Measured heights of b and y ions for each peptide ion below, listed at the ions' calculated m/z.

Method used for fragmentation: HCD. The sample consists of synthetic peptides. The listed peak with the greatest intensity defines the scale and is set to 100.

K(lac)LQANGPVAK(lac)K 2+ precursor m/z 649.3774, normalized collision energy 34
147.113 25 y1
314.207 64 b2
347.229 62 y2
418.266 74 y3
442.266 58 b3
513.303 8 b4
517.334 5 y4
614.387 34 y5
627.346 4 b5
671.409 65 y6
684.367 7 b6
785.452 69 y7
856.489 100 y8
951.526 6 b9
984.547 89 y9
1097.631 38 y10

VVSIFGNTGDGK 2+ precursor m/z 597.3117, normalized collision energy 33
147.113 8 y1
199.144 41 b2
204.134 12 y2
286.176 22 b3
319.161 5 y3
376.183 10 y4
398.185 4 y8^2
399.260 3 b4
477.230 18 y5
591.273 12 y6
648.295 56 y7
795.363 98 y8
908.447 17 y9
995.479 100 y10
1094.548 10 y11

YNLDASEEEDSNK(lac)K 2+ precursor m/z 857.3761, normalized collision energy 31
147.113 13 y1
278.114 100 b2
347.229 15 y2
391.198 10 b3
461.212 6 y7^2
461.272 7 y3
506.225 9 b4
525.733 1 y8^2
548.304 22 y4
577.262 4 b5
662.281 2 y11^2
663.331 23 y5
664.294 1 b6
718.823 1 y12^2
792.373 11 y6
793.336 1 b7
921.416 25 y7
1050.459 20 y8
1137.491 20 y9
1166.448 1 b10
1208.528 24 y10
1323.555 23 y11
1436.639 9 y12
1567.639 1 b13

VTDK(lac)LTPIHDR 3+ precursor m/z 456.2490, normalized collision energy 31
175.119 29 y1
201.123 28 b2
214.106 8 y3^2
258.637 1 b4^2
270.648 3 y4^2
290.146 9 y2
316.150 39 b3
319.174 33 y5^2
365.703 1 b6^2
369.698 16 y6^2
426.240 2 y7^2
427.205 41 y3
516.266 5 b4
526.298 15 y8^2
540.289 14 y4
583.812 16 y9^2
629.350 4 b5
634.336 16 y10^2
637.342 100 y5
730.398 1 b6
738.389 53 y6
827.451 1 b7
851.473 34 y7
1051.589 4 y8
1166.616 1 y9